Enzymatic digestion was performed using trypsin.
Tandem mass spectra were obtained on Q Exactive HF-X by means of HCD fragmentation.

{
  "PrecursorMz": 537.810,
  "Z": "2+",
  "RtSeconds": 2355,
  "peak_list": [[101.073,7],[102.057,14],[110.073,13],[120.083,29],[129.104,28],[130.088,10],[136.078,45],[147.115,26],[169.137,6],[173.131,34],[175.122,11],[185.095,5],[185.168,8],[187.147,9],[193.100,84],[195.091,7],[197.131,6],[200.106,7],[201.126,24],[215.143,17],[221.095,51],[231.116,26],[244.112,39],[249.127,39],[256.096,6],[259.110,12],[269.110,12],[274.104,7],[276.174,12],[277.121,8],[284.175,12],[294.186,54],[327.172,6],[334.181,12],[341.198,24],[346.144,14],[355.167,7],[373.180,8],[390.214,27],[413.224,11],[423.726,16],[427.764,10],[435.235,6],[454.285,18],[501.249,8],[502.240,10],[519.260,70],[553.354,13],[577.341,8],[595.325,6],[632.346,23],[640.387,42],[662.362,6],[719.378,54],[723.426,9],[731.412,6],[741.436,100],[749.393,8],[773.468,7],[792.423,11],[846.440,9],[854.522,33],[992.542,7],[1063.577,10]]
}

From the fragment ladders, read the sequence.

For precursor m/z 537.810 and charge 2+: neutral mass 1073.605 Da.

y ladder (C-terminus first), start = water + proton (19.018):
y1 147.115: +128.097 = K
y2 284.175: +137.060 = H
y3 341.198: +57.023 = G
y4 454.285: +113.087 = L/I
y5 553.354: +99.069 = V
y6 640.387: +87.033 = S
y7 741.436: +101.049 = T
y8 854.522: +113.086 = L/I
MH+ - last y ion: 220.09 = a gap that may be G + Y (this step gives no order)

With a proton (1.007) as the starting point, the b ladder from the N-terminus reads:
b2 221.095: +220.088 = a gap that may be G + Y (this step gives no order)
b3 334.181: +113.086 = L/I
b4 435.235: +101.054 = T

The steps fix [220.088]LTSVLGHK, where a mass stands for residues that they leave open. Read L as L or I.

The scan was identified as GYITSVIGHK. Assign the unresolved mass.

- GY: calculated 220.085, observed 220.088
Calculated mass 1073.587 Da; observed 1073.605 Da.

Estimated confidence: firm
Annotation: 147.115 [y_1], 284.175 [y_2], 341.198 [y_3], 454.285 [y_4], 553.354 [y_5], 640.387 [y_6], 741.436 [y_7], 854.522 [y_8], 427.764 [y_8^2], 221.095 [b_2], 334.181 [b_3], 435.235 [b_4], 129.104 [y_1-H2O], 130.088 [y_1-NH3], 723.426 [y_7-H2O], 193.100 [a_2], 110.073 [immonium H], 136.078 [immonium Y]